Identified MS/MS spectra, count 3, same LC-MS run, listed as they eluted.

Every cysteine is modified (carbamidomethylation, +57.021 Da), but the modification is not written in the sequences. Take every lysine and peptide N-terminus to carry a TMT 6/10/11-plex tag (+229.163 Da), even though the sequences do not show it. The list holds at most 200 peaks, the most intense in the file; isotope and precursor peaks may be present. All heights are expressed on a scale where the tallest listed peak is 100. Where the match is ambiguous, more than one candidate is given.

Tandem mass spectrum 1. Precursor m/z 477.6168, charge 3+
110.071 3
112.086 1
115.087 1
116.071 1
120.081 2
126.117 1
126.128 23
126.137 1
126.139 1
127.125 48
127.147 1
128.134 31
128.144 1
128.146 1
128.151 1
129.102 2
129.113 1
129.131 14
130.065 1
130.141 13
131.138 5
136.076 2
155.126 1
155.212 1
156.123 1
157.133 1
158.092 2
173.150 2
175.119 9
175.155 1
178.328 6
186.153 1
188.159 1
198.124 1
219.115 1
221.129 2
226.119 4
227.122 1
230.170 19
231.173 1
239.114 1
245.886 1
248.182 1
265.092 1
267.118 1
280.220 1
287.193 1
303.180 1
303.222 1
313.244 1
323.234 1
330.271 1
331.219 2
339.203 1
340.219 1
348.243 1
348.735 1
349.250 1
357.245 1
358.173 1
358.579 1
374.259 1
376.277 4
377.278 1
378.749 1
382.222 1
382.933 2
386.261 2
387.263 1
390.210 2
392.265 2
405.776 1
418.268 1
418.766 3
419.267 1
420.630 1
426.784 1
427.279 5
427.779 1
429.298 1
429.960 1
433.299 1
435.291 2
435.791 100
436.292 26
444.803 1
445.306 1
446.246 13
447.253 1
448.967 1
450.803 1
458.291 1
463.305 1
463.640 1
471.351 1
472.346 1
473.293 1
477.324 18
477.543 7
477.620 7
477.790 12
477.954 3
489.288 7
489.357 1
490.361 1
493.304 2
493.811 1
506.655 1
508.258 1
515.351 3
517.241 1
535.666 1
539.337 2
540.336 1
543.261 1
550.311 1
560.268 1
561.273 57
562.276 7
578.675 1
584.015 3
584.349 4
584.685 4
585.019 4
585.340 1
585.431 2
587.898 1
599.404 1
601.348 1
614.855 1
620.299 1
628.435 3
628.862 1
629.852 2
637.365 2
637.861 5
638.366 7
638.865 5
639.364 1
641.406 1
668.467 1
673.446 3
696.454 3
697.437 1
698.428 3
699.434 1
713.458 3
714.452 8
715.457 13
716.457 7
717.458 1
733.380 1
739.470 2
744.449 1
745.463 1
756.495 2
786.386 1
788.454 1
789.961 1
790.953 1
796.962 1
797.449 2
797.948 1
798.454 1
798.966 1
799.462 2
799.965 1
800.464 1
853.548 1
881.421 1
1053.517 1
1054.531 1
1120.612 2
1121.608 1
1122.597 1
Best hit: TDDPQLKR
Certainty: firm
Chemical formula: C56[13C]8H109N15[15N]2O19
Calculated monoisotopic mass: 1429.8295 Da
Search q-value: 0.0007
What each peak is:
| m/z | ion |
|---|---|
| 112.086 | immonium R-17 |
| 126.117 | reporter |
| 126.128 | reporter |
| 126.137 | reporter |
| 127.125 | reporter |
| 128.134 | reporter |
| 129.113 | immonium R |
| 129.131 | reporter |
| 130.141 | reporter |
| 131.138 | reporter |
| 158.092 | y1-17 |
| 175.119 | y1 |
| 198.124 | PQ-28 internal |
| 226.119 | PQ internal |
| 227.122 | PQ internal 13C |
| 230.170 | intact tag |
| 231.173 | intact tag 13C |
| 303.222 | a1 |
| 323.234 | y3^2 |
| 331.219 | b1 |
| 339.203 | PQL internal |
| 378.749 | y4-17^2 |
| 427.279 | y5-17^2 |
| 427.779 | y5-17^2 13C |
| 435.791 | y5^2 |
| 436.292 | y5^2 13C |
| 446.246 | b2 |
| 447.253 | b2 13C |
| 471.351 | LK internal |
| 477.620 | precursor^3 |
| 477.954 | precursor^3 13C |
| 493.304 | y6^2 |
| 493.811 | y6^2 13C |
| 515.351 | y2-17 |
| 543.261 | b3-18 |
| 561.273 | b3 |
| 562.276 | b3 13C |
| 628.435 | y3-17 |
| 628.862 | b7^2 |
| 756.495 | y4-17 |
| 786.386 | b5 |
| 853.548 | y5-17 |

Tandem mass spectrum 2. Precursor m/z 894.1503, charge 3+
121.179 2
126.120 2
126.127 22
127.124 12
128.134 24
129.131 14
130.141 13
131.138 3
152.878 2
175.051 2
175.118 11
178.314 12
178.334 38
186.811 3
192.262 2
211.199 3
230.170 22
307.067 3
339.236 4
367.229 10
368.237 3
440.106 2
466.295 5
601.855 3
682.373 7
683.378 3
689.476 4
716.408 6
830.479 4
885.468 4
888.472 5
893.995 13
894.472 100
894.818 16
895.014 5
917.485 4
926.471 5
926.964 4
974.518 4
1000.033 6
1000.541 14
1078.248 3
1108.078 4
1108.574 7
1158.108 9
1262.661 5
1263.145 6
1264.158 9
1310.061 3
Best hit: HVTDYKTSESTGSLPSPFLR
Certainty: good
Chemical formula: C114[13C]8H192N28[15N]2O37
Calculated monoisotopic mass: 2679.4274 Da
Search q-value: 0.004
What each peak is:
| m/z | ion |
|---|---|
| 126.120 | reporter |
| 126.127 | reporter |
| 127.124 | reporter |
| 128.134 | reporter |
| 129.131 | reporter |
| 130.141 | reporter |
| 131.138 | reporter |
| 175.118 | y1 |
| 230.170 | intact tag |
| 339.236 | a1 |
| 367.229 | b1 |
| 466.295 | b2 |
| 601.855 | b6^2 |
| 682.373 | b4 |
| 683.378 | b4 13C |
| 716.408 | y6 |
| 888.472 | precursor-17^3 |
| 917.485 | b13-18^2 |
| 926.471 | b13^2 |
| 974.518 | b14-17^2 |
| 1000.033 | y16^2 |
| 1108.078 | y18^2 |
| 1108.574 | y18^2 13C |

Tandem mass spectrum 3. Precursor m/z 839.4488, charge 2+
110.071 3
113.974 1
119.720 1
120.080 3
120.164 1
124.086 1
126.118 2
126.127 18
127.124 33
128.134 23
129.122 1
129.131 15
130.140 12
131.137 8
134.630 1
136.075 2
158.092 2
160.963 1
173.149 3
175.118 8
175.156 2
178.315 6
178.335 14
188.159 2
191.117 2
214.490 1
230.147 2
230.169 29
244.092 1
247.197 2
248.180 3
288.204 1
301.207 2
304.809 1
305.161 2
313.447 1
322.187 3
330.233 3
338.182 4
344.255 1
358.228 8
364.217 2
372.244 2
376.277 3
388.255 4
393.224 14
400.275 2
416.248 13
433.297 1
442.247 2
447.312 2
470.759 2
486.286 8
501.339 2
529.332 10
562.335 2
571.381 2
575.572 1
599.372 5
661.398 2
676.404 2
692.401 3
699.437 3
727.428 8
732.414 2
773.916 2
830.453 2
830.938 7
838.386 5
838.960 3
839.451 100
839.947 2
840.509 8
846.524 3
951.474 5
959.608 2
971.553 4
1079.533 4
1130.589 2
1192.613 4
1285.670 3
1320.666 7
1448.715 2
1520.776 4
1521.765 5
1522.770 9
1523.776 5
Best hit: QQLQLMAQDAFR
Certainty: firm
Chemical formula: C70[13C]4H121N20[15N]O21S
Calculated monoisotopic mass: 1676.8871 Da
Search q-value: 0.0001
What each peak is:
| m/z | ion |
|---|---|
| 120.080 | immonium F |
| 126.118 | reporter |
| 126.127 | reporter |
| 127.124 | reporter |
| 128.134 | reporter |
| 129.131 | reporter |
| 130.140 | reporter |
| 131.137 | reporter |
| 158.092 | y1-17 |
| 175.118 | y1 |
| 230.169 | intact tag |
| 305.161 | y2-17 |
| 322.187 | y2 |
| 330.233 | a1 |
| 358.228 | b1 |
| 393.224 | y3 |
| 486.286 | b2 |
| 571.381 | a3 |
| 599.372 | b3 |
| 699.437 | a4 |
| 727.428 | b4 |
| 830.453 | precursor-18^2 |
| 830.938 | precursor-17^2 |
| 839.451 | precursor^2 |
| 839.947 | precursor^2 13C |
| 951.474 | y8 |
| 971.553 | b6 |
| 1079.533 | y9 |
| 1192.613 | y10 |
| 1285.670 | b9 |
| 1320.666 | y11 |

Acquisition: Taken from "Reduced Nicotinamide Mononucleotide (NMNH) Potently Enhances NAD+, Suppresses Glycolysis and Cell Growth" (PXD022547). The sample was prepared from Homo sapiens. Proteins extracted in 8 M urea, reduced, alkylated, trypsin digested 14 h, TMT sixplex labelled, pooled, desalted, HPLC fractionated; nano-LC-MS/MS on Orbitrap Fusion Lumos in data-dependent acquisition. Sample details: material: cultured cells. Cleavage enzyme: trypsin. Tandem mass spectra were obtained on Orbitrap Fusion Lumos by means of HCD fragmentation.